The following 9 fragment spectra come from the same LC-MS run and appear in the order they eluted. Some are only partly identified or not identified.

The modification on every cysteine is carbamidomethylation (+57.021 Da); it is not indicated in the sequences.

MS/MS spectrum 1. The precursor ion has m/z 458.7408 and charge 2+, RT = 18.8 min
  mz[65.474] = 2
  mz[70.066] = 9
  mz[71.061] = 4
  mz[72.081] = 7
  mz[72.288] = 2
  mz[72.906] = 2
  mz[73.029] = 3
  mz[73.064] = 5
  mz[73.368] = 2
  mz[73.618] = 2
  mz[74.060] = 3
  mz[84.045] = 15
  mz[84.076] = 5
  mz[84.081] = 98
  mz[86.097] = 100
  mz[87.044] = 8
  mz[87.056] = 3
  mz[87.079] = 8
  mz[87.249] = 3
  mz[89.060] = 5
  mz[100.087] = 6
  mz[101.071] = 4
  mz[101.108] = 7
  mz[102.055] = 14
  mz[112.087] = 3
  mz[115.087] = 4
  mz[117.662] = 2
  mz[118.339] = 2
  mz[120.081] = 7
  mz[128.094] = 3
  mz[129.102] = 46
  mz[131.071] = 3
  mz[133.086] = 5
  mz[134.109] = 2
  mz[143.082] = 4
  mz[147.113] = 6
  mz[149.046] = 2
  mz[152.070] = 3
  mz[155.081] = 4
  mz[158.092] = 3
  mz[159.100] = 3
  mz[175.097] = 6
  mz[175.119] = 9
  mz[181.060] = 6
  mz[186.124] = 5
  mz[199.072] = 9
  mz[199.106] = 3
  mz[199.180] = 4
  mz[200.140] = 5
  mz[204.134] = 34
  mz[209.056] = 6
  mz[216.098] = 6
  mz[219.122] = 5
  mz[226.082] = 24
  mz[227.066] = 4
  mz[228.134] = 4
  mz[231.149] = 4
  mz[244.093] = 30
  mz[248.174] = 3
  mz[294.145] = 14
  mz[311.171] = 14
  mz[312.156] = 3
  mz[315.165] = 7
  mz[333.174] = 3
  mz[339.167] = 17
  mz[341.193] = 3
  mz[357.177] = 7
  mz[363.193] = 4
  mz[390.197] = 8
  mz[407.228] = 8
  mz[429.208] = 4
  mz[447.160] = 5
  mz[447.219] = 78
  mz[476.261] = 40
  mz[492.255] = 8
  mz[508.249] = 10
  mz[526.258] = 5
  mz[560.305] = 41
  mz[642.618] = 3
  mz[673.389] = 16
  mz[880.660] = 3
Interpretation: ENLLGGEGK - very high
PTMs: none
Fragment annotation: immonium E-H2O 84.045, immonium K-NH3 84.081, immonium L/I 86.097, immonium N 87.056, immonium K 101.108, a1 102.055, y1-H2O 129.102, y1 147.113, y2-H2O 186.124, int NL-CO 200.140, y2 204.134, a2 216.098, b2-H2O 226.082, b2-NH3 227.066, int NL 228.134, b2 244.093, y3-H2O 315.165, y3 333.174, b3-H2O 339.167, b3 357.177, y4 390.197, y5-H2O 429.208, y5 447.219, y6 560.305, y7 673.389

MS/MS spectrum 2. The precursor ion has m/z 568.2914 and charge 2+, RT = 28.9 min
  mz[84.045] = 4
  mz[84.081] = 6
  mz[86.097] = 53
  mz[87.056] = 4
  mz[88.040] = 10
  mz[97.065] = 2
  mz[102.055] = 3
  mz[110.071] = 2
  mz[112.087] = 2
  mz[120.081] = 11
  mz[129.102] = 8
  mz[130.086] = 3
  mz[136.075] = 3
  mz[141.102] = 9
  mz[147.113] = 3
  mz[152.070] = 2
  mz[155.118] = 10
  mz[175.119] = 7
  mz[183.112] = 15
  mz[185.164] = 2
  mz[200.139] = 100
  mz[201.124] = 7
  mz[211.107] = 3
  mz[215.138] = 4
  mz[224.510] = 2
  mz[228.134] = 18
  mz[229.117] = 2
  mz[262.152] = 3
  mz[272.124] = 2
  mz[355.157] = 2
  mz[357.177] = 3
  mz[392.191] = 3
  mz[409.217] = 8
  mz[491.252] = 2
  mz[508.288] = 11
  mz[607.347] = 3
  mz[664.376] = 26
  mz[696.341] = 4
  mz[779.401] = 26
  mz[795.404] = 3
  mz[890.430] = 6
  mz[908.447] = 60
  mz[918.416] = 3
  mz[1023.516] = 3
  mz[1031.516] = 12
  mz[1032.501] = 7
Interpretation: NIEDGVVFSR - very high
PTMs: none
Fragment annotation: immonium E-H2O 84.045, immonium L/I 86.097, a1 87.056, immonium D 88.040, immonium E 102.055, immonium R-NH3 112.087, immonium F 120.081, y1 175.119, a2 200.139, b2-NH3 211.107, b2 228.134, y2 262.152, int DGV 272.124, b3 357.177, y3-NH3 392.191, y3 409.217, y4 508.288, y5 607.347, y6 664.376, y7 779.401, y8-H2O 890.430, y8 908.447

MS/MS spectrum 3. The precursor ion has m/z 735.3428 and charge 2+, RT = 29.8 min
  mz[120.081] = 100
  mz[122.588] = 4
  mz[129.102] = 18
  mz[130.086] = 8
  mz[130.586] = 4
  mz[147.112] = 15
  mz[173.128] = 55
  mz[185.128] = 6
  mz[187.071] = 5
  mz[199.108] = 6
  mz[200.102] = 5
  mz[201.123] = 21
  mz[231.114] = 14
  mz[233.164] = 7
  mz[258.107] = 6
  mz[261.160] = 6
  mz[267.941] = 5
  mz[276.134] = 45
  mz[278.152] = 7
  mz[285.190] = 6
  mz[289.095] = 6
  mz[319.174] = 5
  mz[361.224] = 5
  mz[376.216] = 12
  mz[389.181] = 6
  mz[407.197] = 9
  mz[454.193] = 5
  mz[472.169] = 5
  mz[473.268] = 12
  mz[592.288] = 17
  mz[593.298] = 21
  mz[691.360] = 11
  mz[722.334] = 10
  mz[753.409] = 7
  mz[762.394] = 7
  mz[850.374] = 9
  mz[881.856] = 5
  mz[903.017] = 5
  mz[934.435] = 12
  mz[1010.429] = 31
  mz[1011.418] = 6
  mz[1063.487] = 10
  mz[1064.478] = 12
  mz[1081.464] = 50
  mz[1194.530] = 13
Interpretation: GAFLACQESVEMK - very high
PTMs: only the fixed ones
Fragment annotation: immonium F 120.081, y1-H2O 129.102, y1-NH3 130.086, y1 147.112, int LA 185.128, int FL-CO 233.164, int QE 258.107, int FL 261.160, b3 276.134, y2 278.152, int CQ 289.095, y3-H2O 389.181, y3 407.197, y5 593.298, y6 722.334, y8 1010.429, b10 1063.487, y9 1081.464, y10 1194.530

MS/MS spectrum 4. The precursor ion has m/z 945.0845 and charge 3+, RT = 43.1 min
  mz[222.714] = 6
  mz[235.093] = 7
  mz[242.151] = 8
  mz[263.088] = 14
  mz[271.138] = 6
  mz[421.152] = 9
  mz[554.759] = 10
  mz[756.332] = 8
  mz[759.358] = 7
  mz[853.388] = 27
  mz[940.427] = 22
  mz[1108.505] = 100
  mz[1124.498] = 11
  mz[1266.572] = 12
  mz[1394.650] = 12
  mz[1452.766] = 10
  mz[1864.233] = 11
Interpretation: MM(ox)IANATGCSSIWGASAPASPYCTNAK - very low; M(ox)MIANATGCSSIWGASAPASPYCTNAK - very low
Fragment annotation for the first candidate: int PYC 421.152, y10(2+) 554.759, y6 756.332, y7 853.388, y8 940.427, y10 1108.505, y12 1266.572, y14 1394.650

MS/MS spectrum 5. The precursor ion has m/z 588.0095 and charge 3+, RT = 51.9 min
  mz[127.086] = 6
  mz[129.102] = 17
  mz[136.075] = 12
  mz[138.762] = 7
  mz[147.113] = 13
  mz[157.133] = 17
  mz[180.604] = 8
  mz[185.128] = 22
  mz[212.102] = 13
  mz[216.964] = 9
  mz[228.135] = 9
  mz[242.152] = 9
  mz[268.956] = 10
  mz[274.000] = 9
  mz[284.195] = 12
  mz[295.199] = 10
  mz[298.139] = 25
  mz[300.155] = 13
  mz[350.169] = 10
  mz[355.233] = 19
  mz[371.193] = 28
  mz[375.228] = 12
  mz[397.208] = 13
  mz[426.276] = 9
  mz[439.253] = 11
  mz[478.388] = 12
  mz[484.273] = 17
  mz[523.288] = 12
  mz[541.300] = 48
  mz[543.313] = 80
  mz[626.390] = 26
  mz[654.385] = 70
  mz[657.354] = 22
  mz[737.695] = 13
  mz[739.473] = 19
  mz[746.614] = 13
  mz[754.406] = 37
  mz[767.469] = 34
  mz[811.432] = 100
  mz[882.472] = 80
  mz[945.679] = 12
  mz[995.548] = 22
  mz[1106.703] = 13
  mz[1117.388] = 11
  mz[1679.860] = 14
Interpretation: LAGEIIGILAGPNPAEVK - very high
PTMs: none
Fragment annotation: y1-H2O 129.102, y1 147.113, a2 157.133, b2 185.128, int PN 212.102, b3 242.152, int IIG 284.195, int PAE 298.139, int GEI 300.155, int GILA 355.233, b4 371.193, y3 375.228, y8-H2O(2+) 397.208, b5 484.273, y5 543.313, a7 626.390, b7 654.385, y6 657.354, a8 739.473, y7 754.406, b8 767.469, y8 811.432, y9 882.472, y10 995.548

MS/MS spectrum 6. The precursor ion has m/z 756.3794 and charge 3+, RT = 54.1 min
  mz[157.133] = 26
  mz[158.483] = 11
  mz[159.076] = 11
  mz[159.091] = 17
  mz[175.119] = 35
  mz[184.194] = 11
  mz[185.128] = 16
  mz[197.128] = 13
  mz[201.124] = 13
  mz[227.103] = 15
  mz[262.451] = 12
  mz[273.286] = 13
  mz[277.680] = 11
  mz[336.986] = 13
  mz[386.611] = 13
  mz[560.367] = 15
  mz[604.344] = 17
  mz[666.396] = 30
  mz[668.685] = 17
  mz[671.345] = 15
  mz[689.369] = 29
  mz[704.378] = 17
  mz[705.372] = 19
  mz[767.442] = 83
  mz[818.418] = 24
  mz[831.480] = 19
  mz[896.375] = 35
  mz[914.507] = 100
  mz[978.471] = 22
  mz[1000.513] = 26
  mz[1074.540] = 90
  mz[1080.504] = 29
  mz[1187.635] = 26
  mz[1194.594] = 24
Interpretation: ALKDAGFDFDLCFTSYLKR - high
PTMs: only the fixed ones
Fragment annotation: a2 157.133, y1 175.119, b2 185.128, y5 666.396, y6 767.442, b8 818.418, y7 914.507, y8 1074.540, b10 1080.504, y9 1187.635

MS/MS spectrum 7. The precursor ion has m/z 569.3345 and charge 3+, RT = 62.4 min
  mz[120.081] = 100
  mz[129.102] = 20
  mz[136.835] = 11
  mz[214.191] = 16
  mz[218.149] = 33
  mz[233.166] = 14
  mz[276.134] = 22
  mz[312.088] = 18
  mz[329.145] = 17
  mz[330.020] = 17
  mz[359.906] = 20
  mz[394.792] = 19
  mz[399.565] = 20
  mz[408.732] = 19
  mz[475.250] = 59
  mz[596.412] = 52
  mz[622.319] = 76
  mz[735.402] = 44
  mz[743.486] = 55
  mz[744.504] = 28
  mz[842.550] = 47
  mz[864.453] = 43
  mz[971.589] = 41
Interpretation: KIIGALFVEIFGAEAK - high
PTMs: none
Fragment annotation: immonium F 120.081, y1-H2O 129.102, a2 214.191, y2 218.149, int FGA 276.134, int GAEA 329.145, y5 475.250, b6 596.412, y6 622.319, y7 735.402, b7 743.486, b8 842.550, y8 864.453, b9 971.589

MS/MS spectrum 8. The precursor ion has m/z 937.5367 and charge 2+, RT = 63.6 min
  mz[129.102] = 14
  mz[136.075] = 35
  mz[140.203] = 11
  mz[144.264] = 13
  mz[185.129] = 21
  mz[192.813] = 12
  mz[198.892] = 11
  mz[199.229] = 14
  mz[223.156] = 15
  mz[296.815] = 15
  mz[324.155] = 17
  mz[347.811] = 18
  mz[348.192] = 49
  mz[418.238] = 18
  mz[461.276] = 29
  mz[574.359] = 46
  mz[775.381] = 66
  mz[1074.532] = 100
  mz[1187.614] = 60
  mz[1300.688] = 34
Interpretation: IAYLLLIGELPSDESLK - high
PTMs: none
Fragment annotation: y1-H2O 129.102, immonium Y 136.075, b2 185.129, b3 348.192, b4 461.276, b5 574.359, y7 775.381, y10 1074.532, y11 1187.614, y12 1300.688

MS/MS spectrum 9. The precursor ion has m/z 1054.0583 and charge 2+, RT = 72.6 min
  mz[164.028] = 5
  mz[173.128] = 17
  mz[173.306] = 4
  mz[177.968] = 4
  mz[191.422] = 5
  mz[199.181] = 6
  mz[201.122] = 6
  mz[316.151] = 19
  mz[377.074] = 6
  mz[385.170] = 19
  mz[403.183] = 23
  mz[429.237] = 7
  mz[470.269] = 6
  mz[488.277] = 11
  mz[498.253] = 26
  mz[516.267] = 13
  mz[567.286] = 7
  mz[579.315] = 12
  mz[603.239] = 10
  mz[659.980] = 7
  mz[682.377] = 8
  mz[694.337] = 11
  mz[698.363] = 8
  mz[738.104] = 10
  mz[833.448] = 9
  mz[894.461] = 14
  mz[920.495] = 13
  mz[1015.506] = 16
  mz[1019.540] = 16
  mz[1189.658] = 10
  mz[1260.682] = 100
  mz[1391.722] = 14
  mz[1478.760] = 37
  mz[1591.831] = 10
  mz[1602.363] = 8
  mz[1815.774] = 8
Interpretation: SISDLISMPGLVSLDFADVK - high
PTMs: none
Fragment annotation: a2 173.128, b2 201.122, int ISD 316.151, b4-H2O 385.170, b4 403.183, int ISDL 429.237, b5-H2O 498.253, b5 516.267, y5 579.315, y6 694.337, b7-H2O 698.363, y8 894.461, y12 1260.682, y13 1391.722, y14 1478.760, y15 1591.831

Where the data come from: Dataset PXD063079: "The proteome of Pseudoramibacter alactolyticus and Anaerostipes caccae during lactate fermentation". Species in the dataset: Anaerostipes caccae and Pseudoramibacter alactolyticus. Experimental condition: material: cells; time: mid-exponential phase. Protease for the digest: trypsin. Measured on Q Exactive (HCD).